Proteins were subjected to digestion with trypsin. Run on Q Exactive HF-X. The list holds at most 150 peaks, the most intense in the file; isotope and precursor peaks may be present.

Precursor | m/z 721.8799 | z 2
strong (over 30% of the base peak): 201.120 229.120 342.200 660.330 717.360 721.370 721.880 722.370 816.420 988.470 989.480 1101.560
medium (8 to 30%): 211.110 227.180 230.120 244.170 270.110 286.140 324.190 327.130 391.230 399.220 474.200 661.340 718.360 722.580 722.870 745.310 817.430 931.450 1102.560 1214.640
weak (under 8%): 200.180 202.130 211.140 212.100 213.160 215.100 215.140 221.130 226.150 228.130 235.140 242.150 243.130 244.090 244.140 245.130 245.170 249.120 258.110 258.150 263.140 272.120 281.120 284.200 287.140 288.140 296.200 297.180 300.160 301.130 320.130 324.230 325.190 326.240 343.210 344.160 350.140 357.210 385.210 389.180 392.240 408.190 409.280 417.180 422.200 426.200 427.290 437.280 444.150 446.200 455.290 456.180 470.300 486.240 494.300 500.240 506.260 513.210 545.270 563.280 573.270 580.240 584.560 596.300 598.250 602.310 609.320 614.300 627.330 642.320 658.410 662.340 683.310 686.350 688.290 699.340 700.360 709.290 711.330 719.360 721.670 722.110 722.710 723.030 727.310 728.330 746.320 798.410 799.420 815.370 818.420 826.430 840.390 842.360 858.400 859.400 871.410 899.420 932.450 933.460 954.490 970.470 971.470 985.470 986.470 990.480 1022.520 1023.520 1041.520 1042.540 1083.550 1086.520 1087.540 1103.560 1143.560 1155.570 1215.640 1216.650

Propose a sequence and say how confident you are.
  EVLLGDVGPGDFPK, confident, 99%

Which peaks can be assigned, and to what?
y2+ +PK 244.170, y3+ +F 391.230, y4+ +D 506.260, y5+ +G 563.280, y6+ +P 660.330, y7+ +G 717.360, y8+ +V 816.420, y9+ +D 931.450, y10+ +G 988.470, y11+ +L 1101.560, y12+ +L 1214.640, b2+ +EV 229.120, b3+ +L 342.200, b4+ +L 455.290, b6+ +GD 627.330, y5-H2O+ 545.270, y6-H2O+ 642.320, y7-H2O+ 699.340, y8-H2O+ 798.410, y10-H2O+ 970.470, y11-H2O+ 1083.550, b2-H2O+ 211.110, b3-H2O+ 324.190, b4-H2O+ 437.280, b5-H2O+ 494.300, b6-H2O+ 609.320, a2+ 201.120, a4+ 427.290, p++ 721.880, internal VL 213.160, internal DV 215.100, internal FP 245.130, internal PGD 270.110, internal LGD 286.140, internal VLL 326.240, internal GPGD 327.130, internal LGDV 385.210, internal LLGD 399.220, b3-H2O+ iso1 325.190, y7+ iso1 718.360, y7+ iso2 719.360, y8-H2O+ iso1 799.420, y8+ iso1 817.430, y9+ iso1 932.450, y9+ iso2 933.460, y10-H2O+ iso1 971.470, y10+ iso1 989.480, y10+ iso2 990.480, y11+ iso1 1102.560, y11+ iso2 1103.560, y12+ iso1 1215.640, y12+ iso2 1216.650

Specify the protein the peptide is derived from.
Acetyl-coenzyme A transporter 1 (Slc33a1, Q6AYY8), residues 50 to 63.